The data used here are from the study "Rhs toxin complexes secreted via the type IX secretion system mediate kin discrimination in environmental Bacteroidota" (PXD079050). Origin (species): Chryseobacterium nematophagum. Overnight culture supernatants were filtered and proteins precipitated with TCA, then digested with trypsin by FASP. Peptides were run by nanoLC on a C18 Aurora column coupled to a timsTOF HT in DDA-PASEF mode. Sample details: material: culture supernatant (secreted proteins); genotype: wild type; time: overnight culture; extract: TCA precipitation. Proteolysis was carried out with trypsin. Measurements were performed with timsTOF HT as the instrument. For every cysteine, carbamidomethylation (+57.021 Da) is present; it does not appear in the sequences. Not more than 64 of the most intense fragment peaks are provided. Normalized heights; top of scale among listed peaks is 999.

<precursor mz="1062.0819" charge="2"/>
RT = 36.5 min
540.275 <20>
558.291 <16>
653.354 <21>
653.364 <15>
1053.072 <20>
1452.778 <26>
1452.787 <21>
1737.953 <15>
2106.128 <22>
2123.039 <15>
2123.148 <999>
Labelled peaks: b6-H2O (540.275), b6 (558.291), b7-H2O (653.364), precursor-H2O++ (1053.072), y13 (1452.778), y16 (1737.953), precursor (2123.148)
Top candidate: TGQVATIPISDQGRNPIEVK
Match probability: 60%
Other contenders: anything else [40%]
Measured neutral mass: 2122.149 Da